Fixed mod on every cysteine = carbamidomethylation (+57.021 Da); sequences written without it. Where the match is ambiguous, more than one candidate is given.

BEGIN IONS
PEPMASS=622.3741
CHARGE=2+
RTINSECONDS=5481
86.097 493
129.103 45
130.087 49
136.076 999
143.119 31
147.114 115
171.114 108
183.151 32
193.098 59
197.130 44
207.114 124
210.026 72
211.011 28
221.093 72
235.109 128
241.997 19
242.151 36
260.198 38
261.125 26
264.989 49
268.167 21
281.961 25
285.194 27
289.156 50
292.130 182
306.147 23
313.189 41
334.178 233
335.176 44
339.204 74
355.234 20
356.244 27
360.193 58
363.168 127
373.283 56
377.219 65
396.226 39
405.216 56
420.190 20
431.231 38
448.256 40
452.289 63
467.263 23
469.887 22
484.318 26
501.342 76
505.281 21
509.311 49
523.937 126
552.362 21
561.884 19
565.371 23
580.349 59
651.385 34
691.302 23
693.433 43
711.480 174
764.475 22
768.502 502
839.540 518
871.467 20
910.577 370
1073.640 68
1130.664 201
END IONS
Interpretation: IGYAAGPIQLIK
Chance of being right: 75%
Other possibilities: IGYAAGPLQLIK - 20%
These differ only by I and L, which have the same mass.
Ion assignments for the leading candidate: [(86.10, "immonium L/I"), (129.10, "y1-H2O+"), (130.09, "y1-NH3+"), (136.08, "immonium Y"), (143.12, "a2+"), (147.11, "y1+"), (171.11, "b2+"), (193.10, "int(GY-CO)"), (207.11, "int(YA-CO)"), (221.09, "int(GY)"), (235.11, "int(YA)"), (242.15, "int(IQ)"), (260.20, "y2+"), (268.17, "int(GPI)"), (292.13, "int(GYA)"), (306.15, "int(YAA)"), (334.18, "b3+"), (339.20, "int(PIQ)"), (355.23, "int(IQL)"), (356.24, "y6++"), (363.17, "int(GYAA)"), (373.28, "y3+"), (377.22, "a4+"), (396.23, "int(GPIQ)"), (405.22, "b4+"), (452.29, "int(PIQL)"), (484.32, "y4-NH3+"), (501.34, "y4+"), (565.37, "int(PIQLI)"), (711.48, "y6+"), (768.50, "y7+"), (839.54, "y8+"), (871.47, "b9+"), (910.58, "y9+"), (1073.64, "y10+"), (1130.66, "y11+")]

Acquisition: Peptides were generated by digestion with trypsin. Spectrometer: Q Exactive.